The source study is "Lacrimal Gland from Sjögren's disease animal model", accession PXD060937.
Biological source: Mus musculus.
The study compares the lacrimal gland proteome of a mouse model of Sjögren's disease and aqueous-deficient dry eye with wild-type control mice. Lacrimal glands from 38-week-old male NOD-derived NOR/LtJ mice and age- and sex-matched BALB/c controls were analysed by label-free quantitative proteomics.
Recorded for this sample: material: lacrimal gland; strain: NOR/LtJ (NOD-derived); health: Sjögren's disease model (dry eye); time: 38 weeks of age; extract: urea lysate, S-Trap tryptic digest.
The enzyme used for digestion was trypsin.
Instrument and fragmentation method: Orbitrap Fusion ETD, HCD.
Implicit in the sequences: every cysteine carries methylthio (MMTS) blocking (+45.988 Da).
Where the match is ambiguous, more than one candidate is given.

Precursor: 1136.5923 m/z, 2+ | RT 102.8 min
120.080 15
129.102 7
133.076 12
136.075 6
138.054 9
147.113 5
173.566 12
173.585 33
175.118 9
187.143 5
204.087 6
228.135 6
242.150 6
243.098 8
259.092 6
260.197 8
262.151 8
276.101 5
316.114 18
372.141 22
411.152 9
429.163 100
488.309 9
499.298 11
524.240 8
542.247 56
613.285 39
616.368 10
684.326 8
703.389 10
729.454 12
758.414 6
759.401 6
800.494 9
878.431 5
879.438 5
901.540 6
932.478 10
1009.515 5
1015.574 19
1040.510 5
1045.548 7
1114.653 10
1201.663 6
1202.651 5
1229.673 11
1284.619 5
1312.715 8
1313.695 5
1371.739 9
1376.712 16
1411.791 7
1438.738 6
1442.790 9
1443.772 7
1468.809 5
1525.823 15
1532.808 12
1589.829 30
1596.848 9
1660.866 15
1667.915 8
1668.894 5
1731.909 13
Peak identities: y1 +R 175.12, y4 +PLN 499.30, y6 +GF 703.39, y13 1371.74, b3 +GAM[Oxidation] 276.10, immonium F 120.08
Ranking:
  GAM[Oxidation]LVQDVAGDVLNAVGFPLNR, 90%
PTMs: oxidation on M3
Elemental formula: C99H162N28O31S
Monoisotopic mass: 2271.1682 Da
Precursor mass error: +0.8 ppm
Share of listed intensity explained: 8%
Bonds covered: 5 of 21
Protein: Uncharacterized protein (1810009N02Rik, Q9D927)
Taxon: Mus musculus
Residues whose order the peaks leave open: G1-M3, L4-A9, G10-V16, G17-F18, P19-N21